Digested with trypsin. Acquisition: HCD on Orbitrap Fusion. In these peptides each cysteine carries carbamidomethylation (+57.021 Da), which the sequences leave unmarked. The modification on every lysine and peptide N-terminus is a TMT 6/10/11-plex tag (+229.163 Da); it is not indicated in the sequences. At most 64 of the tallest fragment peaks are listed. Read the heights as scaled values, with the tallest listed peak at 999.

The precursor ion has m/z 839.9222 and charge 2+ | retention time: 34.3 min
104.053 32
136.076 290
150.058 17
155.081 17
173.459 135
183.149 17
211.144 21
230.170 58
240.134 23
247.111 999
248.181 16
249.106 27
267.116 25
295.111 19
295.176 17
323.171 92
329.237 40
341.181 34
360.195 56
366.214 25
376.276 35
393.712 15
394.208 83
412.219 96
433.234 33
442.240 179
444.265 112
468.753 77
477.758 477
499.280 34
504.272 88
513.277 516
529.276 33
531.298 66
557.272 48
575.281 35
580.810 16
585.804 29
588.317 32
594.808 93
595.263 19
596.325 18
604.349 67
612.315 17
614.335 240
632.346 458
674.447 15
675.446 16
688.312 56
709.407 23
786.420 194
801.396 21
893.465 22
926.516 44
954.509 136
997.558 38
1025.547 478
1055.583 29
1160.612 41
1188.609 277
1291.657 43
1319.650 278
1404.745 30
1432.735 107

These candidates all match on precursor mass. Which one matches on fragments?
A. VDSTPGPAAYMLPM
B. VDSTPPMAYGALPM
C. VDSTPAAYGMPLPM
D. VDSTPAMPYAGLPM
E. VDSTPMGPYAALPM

Select A (VDSTPGPAAYMLPM).

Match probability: 99%
Interpreted peaks:
ion	m/z
y2	247.111
b9	1025.547
b4	632.346
immonium Y	136.076
b11	1319.650
b10	1188.609
b4-18	614.335
b6	786.420
b8	954.509
b2	444.265
b12	1432.735
internal PGPA	323.171
internal PGPAA	394.208
a4	604.349
b3	531.298
tag ion	230.170
y3	360.195
internal PGPAAY	557.272
a8	926.516
a11	1291.657
a10	1160.612
b1	329.237
a9	997.558
immonium M	104.053
a12	1404.745
internal YM-28	267.116
internal PAA	240.134
internal LP	211.144
internal YM	295.111
y1	150.058
internal PG	155.081
internal LP-28	183.149